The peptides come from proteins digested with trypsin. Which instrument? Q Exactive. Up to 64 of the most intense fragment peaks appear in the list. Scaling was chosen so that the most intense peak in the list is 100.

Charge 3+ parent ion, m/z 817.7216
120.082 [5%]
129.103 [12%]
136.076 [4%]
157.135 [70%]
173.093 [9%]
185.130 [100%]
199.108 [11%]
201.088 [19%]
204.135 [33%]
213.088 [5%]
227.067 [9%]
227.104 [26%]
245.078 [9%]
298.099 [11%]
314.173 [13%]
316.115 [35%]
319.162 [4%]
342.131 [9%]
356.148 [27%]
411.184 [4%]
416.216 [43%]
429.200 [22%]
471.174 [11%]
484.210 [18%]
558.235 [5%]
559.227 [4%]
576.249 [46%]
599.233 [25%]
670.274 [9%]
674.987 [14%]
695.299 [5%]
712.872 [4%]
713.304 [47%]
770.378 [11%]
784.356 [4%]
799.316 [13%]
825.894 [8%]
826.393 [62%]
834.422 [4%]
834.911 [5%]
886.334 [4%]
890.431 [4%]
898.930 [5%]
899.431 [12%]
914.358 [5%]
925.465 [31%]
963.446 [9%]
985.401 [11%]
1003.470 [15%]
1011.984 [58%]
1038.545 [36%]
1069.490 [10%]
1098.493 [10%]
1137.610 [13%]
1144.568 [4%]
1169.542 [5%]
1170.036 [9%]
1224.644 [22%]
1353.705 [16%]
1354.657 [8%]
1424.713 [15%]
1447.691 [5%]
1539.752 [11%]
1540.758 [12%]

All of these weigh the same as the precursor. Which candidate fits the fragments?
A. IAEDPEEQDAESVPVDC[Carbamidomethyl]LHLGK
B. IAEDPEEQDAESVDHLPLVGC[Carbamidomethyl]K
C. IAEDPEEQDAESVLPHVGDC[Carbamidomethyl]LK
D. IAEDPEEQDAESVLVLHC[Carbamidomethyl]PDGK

Answer: D (IAEDPEEQDAESVLVLHC[Carbamidomethyl]PDGK). Number of matched b and y ions: 18 for A, 17 for B, 18 for C and 24 for D.

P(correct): 0.99
Fragment annotation: 129.103 -> y1-H2O, 157.135 -> a2, 173.093 -> int AE-CO, 185.130 -> b2, 199.108 -> int PE-CO, 201.088 -> int AE, 204.135 -> y2, 213.088 -> int DP, 227.067 -> int ED-H2O, 227.104 -> int PE, 245.078 -> int ED, 298.099 -> int HC[Carbamidomethyl], 314.173 -> b3, 316.115 -> int AED, 319.162 -> y3, 342.131 -> int EDP, 356.148 -> int PEE, 411.184 -> b4-H2O, 416.216 -> y4, 429.200 -> b4, 471.174 -> int EDPE, 484.210 -> int PEEQ, 558.235 -> y5-H2O, 559.227 -> y5-NH3, 576.249 -> y5, 599.233 -> int PEEQD, 670.274 -> int PEEQDA, 695.299 -> y6-H2O, 712.872 -> y13++, 713.304 -> y6, 770.378 -> y14++, 825.894 -> y15-NH3++, 826.393 -> y7, 834.422 -> y15++, 890.431 -> y16-NH3++, 898.930 -> y16++, 925.465 -> y8, 963.446 -> y17++, 1003.470 -> y18-NH3++, 1011.984 -> y18++, 1038.545 -> y9, 1069.490 -> y19++, 1137.610 -> y10, 1169.542 -> y21++, 1170.036 -> y21++ isotope, 1224.644 -> y11, 1353.705 -> y12, 1424.713 -> y13, 1539.752 -> y14, 1540.758 -> y14 isotope